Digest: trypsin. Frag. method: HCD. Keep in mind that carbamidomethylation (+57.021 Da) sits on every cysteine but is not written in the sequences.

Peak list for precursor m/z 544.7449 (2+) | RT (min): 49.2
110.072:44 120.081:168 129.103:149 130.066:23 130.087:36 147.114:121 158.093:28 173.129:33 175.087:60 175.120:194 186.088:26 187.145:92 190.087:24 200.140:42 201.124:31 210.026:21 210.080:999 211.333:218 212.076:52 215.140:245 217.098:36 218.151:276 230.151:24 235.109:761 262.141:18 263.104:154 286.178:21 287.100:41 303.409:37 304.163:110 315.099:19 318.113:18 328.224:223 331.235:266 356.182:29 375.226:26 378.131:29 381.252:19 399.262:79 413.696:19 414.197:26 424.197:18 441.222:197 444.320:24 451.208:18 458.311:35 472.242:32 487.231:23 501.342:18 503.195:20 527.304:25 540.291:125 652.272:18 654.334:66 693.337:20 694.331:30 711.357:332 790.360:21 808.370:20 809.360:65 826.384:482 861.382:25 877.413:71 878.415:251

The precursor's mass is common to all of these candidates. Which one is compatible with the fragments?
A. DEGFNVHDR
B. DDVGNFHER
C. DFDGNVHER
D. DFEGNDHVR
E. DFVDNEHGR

DFDGNVHER, option C. In terms of matched b and y ions, the counts are 2 for A, 4 for B, 12 for C, 5 for D and 5 for E.

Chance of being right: 99%
Fragment annotation: 235.109 (a2) | 826.384 (y7) | 711.357 (y6) | 441.222 (y3) | 175.120 (y1) | 120.081 (immonium F) | 263.104 (b2) | 540.291 (y4) | 304.163 (y2) | 654.334 (y5) | 809.360 (y7-17) | 110.072 (immonium H) | 287.100 (internal DGN) | 694.331 (y6-17) | 378.131 (b3) | 356.182 (y6^2) | 158.093 (y1-17) | 487.231 (y8^2) | 808.370 (y7-18) | 413.696 (y7^2) | 424.197 (y3-17)